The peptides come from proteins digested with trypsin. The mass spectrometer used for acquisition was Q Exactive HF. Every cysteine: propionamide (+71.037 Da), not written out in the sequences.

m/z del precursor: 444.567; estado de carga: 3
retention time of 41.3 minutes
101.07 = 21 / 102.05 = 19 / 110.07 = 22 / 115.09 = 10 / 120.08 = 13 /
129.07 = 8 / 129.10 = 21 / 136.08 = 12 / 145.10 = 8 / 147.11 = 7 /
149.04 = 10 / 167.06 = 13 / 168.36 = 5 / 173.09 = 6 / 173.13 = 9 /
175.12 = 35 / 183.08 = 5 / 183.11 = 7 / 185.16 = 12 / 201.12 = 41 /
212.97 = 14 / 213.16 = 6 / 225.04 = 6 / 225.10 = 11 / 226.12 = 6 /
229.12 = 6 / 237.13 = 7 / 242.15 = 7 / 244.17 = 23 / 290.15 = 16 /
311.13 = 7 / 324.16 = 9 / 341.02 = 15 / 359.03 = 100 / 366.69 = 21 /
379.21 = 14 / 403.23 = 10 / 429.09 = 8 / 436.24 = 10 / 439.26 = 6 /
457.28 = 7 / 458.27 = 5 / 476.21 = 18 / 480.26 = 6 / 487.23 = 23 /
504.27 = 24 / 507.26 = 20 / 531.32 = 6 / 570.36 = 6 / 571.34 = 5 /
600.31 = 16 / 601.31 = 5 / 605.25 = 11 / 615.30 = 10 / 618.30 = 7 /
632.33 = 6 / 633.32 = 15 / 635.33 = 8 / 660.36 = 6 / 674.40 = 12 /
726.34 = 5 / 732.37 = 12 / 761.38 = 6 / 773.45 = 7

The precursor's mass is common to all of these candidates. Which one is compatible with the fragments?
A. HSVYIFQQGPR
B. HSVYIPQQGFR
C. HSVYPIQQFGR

Selected: B, HSVYIPQQGFR.

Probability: 99%
Fragment ions: 175.12 [y1], 487.23 [b4], 110.07 [imm H], 101.07 [imm Q], 366.69 [y6 2+], 507.26 [y4], 600.31 [b5], 379.21 [y3], 120.08 [imm F], 136.08 [imm Y], 732.37 [y6], 225.10 [b2], 324.16 [b3], 635.33 [y5], 618.30 [y5-NH3]